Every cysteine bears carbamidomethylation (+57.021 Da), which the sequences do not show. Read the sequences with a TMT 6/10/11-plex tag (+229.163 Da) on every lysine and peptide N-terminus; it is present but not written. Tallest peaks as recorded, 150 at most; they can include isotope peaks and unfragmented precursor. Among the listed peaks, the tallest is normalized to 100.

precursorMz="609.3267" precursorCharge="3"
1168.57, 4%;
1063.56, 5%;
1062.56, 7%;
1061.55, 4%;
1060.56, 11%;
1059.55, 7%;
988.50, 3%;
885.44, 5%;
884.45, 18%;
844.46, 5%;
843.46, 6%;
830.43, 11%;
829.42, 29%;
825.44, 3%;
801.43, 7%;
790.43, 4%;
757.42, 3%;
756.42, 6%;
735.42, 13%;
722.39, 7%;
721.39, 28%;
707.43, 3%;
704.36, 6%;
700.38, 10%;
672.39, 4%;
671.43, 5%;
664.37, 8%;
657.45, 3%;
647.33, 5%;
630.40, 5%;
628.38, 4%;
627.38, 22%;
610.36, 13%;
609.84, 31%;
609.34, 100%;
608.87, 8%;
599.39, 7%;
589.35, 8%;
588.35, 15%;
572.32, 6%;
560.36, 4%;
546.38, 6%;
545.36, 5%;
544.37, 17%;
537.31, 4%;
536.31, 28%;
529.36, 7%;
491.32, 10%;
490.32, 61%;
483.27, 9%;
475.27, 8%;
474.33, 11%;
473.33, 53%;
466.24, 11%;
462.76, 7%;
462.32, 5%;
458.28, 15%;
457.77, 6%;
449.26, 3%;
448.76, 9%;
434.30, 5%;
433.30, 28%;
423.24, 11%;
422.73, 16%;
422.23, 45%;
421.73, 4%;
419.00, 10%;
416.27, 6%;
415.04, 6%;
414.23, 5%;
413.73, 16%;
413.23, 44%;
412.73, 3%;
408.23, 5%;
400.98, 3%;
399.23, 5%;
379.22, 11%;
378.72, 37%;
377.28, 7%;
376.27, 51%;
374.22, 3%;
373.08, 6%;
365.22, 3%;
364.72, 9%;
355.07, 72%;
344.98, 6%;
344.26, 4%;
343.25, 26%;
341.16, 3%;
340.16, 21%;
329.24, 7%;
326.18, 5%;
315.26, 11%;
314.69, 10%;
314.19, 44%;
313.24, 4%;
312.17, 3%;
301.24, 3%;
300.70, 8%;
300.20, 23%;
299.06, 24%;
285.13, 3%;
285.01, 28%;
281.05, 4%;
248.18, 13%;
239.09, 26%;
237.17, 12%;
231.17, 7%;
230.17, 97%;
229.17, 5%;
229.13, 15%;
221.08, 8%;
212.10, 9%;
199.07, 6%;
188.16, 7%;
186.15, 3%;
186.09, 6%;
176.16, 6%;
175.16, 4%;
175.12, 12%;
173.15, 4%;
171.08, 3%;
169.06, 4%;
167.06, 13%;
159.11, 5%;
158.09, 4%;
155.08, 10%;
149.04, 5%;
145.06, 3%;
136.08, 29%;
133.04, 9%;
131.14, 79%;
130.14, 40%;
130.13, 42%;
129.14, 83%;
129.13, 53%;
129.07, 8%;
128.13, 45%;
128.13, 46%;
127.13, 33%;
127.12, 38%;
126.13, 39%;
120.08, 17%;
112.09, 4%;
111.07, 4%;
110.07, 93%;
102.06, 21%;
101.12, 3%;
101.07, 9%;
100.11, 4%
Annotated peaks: 376.27 = y(1) +K | 536.31 = y(2) +C | 664.37 = y(3) +Q | 721.39 = y(4) +G | 884.45 = y(5) +Y | 343.25 = b(1) +I | 490.32 = b(2) +F | 627.38 = b(3) +H | 314.19 = b(3)++ | 756.42 = b(4) +E | 378.72 = b(4)++ | 843.46 = b(5) +S | 422.23 = b(5)++ | 647.33 = y(3)-NH3 | 704.36 = y(4)-NH3 | 825.44 = b(5)-H2O | 413.23 = b(5)-H2O++ | 462.76 = b(6)-H2O++ | 315.26 = a(1) | 462.32 = a(2) | 599.39 = a(3) | 158.09 = int(GQ-CO) | 186.09 = int(GQ) | 285.13 = int(FH) | 101.07 = immonium Q | 102.06 = immonium E | 110.07 = immonium H | 120.08 = immonium F | 133.04 = immonium C(cam) | 136.08 = immonium Y | 230.17 = intact tag | 126.13 = reporter | 127.12 = reporter | 127.13 = reporter | 128.13 = reporter | 128.13 = reporter | 129.13 = reporter | 129.14 = reporter | 130.13 = reporter | 130.14 = reporter | 131.14 = reporter | 111.07 = immonium H isotope | 231.17 = intact tag isotope | 314.69 = b(3)++ isotope | 344.26 = b(1) isotope | 377.28 = y(1) isotope | 379.22 = b(4)++ isotope | 413.73 = b(5)-H2O++ isotope | 414.23 = b(5)-H2O++ 2nd isotope | 422.73 = b(5)++ isotope | 423.24 = b(5)++ 2nd isotope | 491.32 = b(2) isotope | 537.31 = y(2) isotope | 628.38 = b(3) isotope | 722.39 = y(4) isotope | 757.42 = b(4) isotope | 844.46 = b(5) isotope | 885.44 = y(5) isotope
Possible identities:
- IFHESVYGQCK [0.99]
PTMs: only the fixed ones
Chemical formula: C77[13C]8H130N18[15N]2O22S
Theoretical neutral mass: 1824.9598 Da
Precursor error: -0.9 ppm
Matched intensity: 59%
Likely interfering peptide: LDNQEPGGQIAPK/3 at m/z 609.01, with 458.28 = b(2) | 473.33 = y(2) | 544.37 = y(3) | 572.32 = b(3) | 657.45 = y(4) | 700.38 = b(4) | 829.42 = b(5)

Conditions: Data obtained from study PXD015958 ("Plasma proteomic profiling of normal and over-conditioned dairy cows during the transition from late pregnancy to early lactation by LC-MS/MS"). The sample originates from Bos taurus. Sample details: strain: Holstein; material: blood plasma. The proteins underwent trypsin digestion. Run on Q Exactive Plus.